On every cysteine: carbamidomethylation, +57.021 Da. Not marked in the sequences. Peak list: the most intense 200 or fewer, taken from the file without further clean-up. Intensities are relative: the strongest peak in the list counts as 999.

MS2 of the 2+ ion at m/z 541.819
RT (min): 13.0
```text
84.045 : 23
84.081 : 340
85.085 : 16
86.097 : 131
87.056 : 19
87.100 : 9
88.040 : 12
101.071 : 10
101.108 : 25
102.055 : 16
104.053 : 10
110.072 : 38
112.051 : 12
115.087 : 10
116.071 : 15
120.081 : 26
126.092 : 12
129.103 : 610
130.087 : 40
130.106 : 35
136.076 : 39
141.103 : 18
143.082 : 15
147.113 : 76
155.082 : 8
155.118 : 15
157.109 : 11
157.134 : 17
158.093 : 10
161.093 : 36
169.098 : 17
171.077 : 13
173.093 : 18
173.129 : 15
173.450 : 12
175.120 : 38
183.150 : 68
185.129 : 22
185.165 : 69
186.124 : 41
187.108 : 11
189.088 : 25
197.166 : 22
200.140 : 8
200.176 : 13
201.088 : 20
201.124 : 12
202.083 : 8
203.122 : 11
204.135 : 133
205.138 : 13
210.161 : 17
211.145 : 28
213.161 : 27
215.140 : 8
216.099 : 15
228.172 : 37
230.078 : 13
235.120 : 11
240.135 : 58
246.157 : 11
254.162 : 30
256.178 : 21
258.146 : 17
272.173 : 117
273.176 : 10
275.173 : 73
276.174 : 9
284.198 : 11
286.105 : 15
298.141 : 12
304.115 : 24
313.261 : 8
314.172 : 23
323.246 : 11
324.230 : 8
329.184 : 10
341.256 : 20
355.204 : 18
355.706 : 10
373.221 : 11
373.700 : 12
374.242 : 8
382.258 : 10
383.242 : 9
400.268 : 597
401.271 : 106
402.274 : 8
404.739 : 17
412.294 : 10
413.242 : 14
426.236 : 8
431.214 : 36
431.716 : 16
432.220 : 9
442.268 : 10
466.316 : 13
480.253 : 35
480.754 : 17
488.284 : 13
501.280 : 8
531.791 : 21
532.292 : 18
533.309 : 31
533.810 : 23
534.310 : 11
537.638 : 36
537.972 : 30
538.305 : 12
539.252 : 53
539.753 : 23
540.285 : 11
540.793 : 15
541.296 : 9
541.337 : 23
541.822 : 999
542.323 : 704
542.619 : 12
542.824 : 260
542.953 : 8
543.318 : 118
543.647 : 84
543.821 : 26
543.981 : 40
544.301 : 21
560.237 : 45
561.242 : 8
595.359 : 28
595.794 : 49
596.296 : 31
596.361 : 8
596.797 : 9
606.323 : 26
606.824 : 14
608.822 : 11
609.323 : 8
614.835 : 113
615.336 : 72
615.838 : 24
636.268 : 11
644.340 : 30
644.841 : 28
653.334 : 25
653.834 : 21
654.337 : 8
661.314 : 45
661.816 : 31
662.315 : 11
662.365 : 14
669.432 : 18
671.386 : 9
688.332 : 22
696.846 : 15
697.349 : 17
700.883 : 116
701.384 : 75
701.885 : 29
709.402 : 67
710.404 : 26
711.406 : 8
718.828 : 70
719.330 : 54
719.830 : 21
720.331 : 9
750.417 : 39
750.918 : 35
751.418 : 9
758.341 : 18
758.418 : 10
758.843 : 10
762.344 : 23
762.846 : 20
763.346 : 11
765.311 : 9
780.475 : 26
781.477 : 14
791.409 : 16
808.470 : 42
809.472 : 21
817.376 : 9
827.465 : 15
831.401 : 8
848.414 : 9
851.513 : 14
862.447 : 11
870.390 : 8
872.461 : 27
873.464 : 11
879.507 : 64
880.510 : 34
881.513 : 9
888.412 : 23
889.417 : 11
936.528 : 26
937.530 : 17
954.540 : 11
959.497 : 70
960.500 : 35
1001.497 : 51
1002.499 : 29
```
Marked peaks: 147.113: y1; 204.135: y2; 275.173: y3; 374.242: y4; 488.284: y5; 827.465: y8; 256.178: b2; 466.316: b4; 595.359: b5; 709.402: b6; 355.204: b6^2+; 808.470: b7; 404.739: b7^2+; 879.507: b8; 936.528: b9; 129.103: y1-H2O; 130.087: y1-NH3; 186.124: y2-H2O; 187.108: y2-NH3; 258.146: y3-NH3; 780.475: a7; 851.513: a8; 533.309: parent-NH3^2+; 541.822: parent^2+; 84.045: imm(E-H2O); 84.081: imm(K-NH3); 86.097: imm(L/I); 87.056: imm(N); 101.108: imm(K); 102.055: imm(E); 85.085: imm(K-NH3) iso1; 87.100: imm(L/I) iso1; 130.106: y1-H2O iso1; 205.138: y2 iso1; 276.174: y3 iso1; 355.706: b6^2+ iso1; 533.810: parent-NH3^2+ iso1; 534.310: parent-NH3^2+ iso2; 542.323: parent^2+ iso1; 542.824: parent^2+ iso2; 596.361: b5 iso1; 710.404: b6 iso1; 711.406: b6 iso2; 781.477: a7 iso1; 809.472: b7 iso1; 880.510: b8 iso1; 881.513: b8 iso2; 937.530: b9 iso1
Call: RVPLENVAGK - 99%
Modifications: none
Formula: C47H83N15O14
Cleavages seen: 7 of 9
Residues the ladder does not order: R1-V2, P3-L4

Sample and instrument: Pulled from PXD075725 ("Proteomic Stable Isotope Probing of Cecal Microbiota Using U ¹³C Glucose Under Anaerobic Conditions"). Conditions of this sample: organism: mouse cecal microbiota; treatment: 100% U-13C glucose labelling; medium: deoxygenated M9 medium with 0.3 g/L sodium thioglycolate; setting: anaerobic incubation. The digestion used trypsin. MS2 spectra: HCD, acquired on Orbitrap Fusion Lumos.